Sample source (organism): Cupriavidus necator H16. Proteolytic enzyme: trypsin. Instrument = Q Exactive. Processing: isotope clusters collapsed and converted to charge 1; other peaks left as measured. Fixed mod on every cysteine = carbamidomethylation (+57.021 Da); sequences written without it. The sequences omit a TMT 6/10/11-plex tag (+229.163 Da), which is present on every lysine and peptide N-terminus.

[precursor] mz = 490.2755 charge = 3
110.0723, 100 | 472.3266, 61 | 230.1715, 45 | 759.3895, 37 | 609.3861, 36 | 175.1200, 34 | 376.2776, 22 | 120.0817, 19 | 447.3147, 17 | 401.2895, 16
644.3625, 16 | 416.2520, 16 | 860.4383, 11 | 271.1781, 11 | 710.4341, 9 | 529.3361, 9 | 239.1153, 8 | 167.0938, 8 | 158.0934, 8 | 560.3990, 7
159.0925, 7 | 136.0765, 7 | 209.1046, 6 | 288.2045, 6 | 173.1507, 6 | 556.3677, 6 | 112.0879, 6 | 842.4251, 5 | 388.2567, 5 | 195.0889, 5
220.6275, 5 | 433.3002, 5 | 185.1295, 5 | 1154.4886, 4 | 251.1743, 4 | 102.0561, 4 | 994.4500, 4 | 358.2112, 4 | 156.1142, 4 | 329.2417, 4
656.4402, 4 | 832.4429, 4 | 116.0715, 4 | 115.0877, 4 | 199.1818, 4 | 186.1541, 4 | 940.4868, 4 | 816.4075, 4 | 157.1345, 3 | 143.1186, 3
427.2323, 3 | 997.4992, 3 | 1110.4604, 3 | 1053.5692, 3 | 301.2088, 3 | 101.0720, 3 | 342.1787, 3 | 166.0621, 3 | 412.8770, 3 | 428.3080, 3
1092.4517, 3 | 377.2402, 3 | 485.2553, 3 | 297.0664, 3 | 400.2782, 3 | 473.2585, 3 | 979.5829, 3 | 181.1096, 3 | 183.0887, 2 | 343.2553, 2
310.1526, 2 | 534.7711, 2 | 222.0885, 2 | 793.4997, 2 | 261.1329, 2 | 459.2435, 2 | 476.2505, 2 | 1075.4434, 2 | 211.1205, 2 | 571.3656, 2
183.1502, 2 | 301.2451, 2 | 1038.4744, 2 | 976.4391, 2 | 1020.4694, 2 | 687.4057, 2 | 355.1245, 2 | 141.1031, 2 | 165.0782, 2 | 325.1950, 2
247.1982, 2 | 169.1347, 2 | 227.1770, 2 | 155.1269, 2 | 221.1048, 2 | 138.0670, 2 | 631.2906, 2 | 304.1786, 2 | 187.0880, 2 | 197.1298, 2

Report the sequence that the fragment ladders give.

Precursor m/z 490.2755, charge 3+, neutral mass 1467.805 Da.

y ladder as read from the C-terminus, with water plus a proton (19.018) as the base:
y1 175.1200: +156.1022 = R
y2 288.2045: +113.0845 = L/I
y3 401.2895: +113.0850 = L/I
y4 472.3266: +71.0371 = A
y5 609.3861: +137.0595 = H
y6 710.4341: +101.0480 = T
y8 940.4868: +230.0527 = perhaps D + D
y9 1053.5692: +113.0824 = L/I
Subtracting the last y ion from MH+: 415.24 = W with the terminal +229.16

From the N-terminus, the b series, with one proton (1.007) as its origin:
b1 416.2520: +415.2447 = W with the terminal +229.16
b2 529.3361: +113.0841 = L/I
b3 644.3625: +115.0264 = D
b4 759.3895: +115.0270 = D
b5 860.4383: +101.0488 = T
b6 997.4992: +137.0609 = H

The matched peptide is WIDDTHALIR, calculated mass 1467.804 Da. Telling L from I takes more than these masses.

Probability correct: 0.99
Fragment annotation: 175.1200 (y1), 288.2045 (y2), 401.2895 (y3), 472.3266 (y4), 609.3861 (y5), 710.4341 (y6), 940.4868 (y8), 1053.5692 (y9), 416.2520 (b1), 529.3361 (b2), 644.3625 (b3), 759.3895 (b4), 860.4383 (b5), 997.4992 (b6), 534.7711 (b7++), 158.0934 (y1-NH3), 271.1781 (y2-NH3), 842.4251 (b5-H2O), 388.2567 (a1), 832.4429 (a5), 157.1345 (internal AL-CO), 181.1096 (internal HA-CO), 185.1295 (internal AL), 199.1818 (internal LI-CO), 209.1046 (internal HA), 211.1205 (internal TH-CO), 221.1048 (internal TH-H2O), 227.1770 (internal LI), 239.1153 (internal TH), 310.1526 (internal THA), 110.0723 (Imm-H), 112.0879 (Imm-R-NH3), 159.0925 (Imm-W), 230.1715 (intact tag)